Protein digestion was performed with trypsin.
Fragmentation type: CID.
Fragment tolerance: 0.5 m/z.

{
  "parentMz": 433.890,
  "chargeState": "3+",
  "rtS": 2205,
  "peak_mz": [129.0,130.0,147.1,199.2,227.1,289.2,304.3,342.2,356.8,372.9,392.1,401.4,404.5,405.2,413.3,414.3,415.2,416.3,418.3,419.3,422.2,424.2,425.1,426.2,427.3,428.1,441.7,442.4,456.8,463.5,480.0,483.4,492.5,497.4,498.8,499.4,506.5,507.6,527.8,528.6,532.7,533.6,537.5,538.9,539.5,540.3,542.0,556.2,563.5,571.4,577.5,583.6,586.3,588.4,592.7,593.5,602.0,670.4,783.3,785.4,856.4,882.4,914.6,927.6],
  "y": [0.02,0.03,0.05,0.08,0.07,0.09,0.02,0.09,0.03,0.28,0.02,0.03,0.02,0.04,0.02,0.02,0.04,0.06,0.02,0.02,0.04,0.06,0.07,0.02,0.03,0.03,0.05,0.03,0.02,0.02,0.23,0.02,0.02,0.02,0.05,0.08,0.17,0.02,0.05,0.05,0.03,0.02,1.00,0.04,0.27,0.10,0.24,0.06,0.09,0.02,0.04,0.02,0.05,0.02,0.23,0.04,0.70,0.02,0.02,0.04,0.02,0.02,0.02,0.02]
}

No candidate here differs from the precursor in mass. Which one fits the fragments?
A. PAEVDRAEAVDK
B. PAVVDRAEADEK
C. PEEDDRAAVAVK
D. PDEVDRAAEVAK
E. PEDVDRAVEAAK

Candidate E. For the b and y ions, the match counts are 3 for A, 4 for B, 11 for C, 15 for D and 19 for E.

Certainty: 98%
Peak labels:
147.1  y1
199.2  a2
227.1  b2
289.2  y3
342.2  b3
356.8  b6++
372.9  y7++
441.7  b8++
480.0  y9++
506.5  b9++
537.5  y10++
542.0  b10++
556.2  b5
571.4  y6-NH3
577.5  b11++
602.0  y11++
882.4  b8